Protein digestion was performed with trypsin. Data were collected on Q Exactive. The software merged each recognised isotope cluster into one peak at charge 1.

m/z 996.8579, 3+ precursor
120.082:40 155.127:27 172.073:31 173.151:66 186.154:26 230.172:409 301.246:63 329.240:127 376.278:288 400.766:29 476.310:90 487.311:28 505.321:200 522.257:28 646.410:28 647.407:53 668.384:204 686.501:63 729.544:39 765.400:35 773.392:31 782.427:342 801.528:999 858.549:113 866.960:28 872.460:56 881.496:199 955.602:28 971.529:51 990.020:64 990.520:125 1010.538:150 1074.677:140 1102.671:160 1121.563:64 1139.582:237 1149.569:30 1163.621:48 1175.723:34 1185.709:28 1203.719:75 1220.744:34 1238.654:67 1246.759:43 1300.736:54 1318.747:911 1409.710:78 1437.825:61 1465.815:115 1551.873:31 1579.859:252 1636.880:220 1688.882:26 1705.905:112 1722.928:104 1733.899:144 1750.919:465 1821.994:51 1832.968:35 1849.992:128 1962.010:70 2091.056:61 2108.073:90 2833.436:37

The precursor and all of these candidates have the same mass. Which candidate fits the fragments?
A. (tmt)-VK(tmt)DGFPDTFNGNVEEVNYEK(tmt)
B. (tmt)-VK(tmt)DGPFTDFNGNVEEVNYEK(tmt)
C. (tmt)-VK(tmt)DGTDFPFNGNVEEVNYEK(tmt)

B, that is, (tmt)-VK(tmt)DGPFTDFNGNVEEVNYEK(tmt).

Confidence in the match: very strong, 99%
Assigned peaks:
* 120.08 = imm(F)
* 172.07 = int(NG)
* 230.17 = intact tag
* 301.25 = a1
* 329.24 = b1
* 376.28 = y1
* 487.31 = y2-18
* 505.32 = y2
* 668.38 = y3
* 686.50 = b2
* 765.40 = y4-17
* 782.43 = y4
* 801.53 = b3
* 858.55 = b4
* 866.96 = b12-18(2+)
* 881.50 = y5
* 955.60 = b5
* 990.02 = b14(2+)
* 990.52 = b14(2+) 13C
* 1010.54 = y6
* 1074.68 = a6
* 1102.67 = b6
* 1121.56 = y7-18
* 1139.58 = y7
* 1175.72 = a7
* 1185.71 = b7-18
* 1203.72 = b7
* 1238.65 = y8
* 1300.74 = b8-18
* 1318.75 = b8
* 1409.71 = y10
* 1437.83 = a9
* 1465.82 = b9
* 1551.87 = a10
* 1579.86 = b10
* 1636.88 = b11
* 1722.93 = a12
* 1733.90 = b12-17
* 1750.92 = b12
* 1821.99 = a13
* 1832.97 = b13-17
* 1849.99 = b13
* 1962.01 = b14-17
* 2091.06 = b15-17
* 2108.07 = b15